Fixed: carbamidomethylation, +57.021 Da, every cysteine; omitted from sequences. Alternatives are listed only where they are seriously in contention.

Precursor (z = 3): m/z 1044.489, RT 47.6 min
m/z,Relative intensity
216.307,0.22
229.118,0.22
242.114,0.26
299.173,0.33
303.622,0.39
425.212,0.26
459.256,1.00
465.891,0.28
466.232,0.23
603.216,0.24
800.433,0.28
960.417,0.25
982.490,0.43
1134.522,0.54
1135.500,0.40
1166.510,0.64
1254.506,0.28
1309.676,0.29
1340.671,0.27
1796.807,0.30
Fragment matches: [(459.256, "y4"), (982.490, "y8"), (1309.676, "y11"), (1166.510, "y19²⁺"), (299.173, "b3"), (800.433, "b8"), (1134.522, "y19-CH4SO²⁺"), (425.212, "b5-H2O"), (229.118, "internal DL"), (242.114, "internal SGP")]
Possible identities:
* GIQSGPLFPDYCPM[Oxidation]QDDLVFTM[Oxidation]KPNTK [low]

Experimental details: Sample organism: Dictyostelium discoideum. The study asks which proteins starved Dictyostelium discoideum amoebae secrete, to list candidate bacteriolytic effectors acting against Pseudomonas aeruginosa. Secreted proteins from a cell-free supernatant of starved cells were identified by LC-MS/MS in a single run. The sample: material: culture supernatant (secretome); treatment: starvation; time: 6 h; medium: phosphate buffer-sorbitol with 100 µM CaCl2. Proteins were subjected to digestion with trypsin. Tandem mass spectra were obtained on Q Exactive.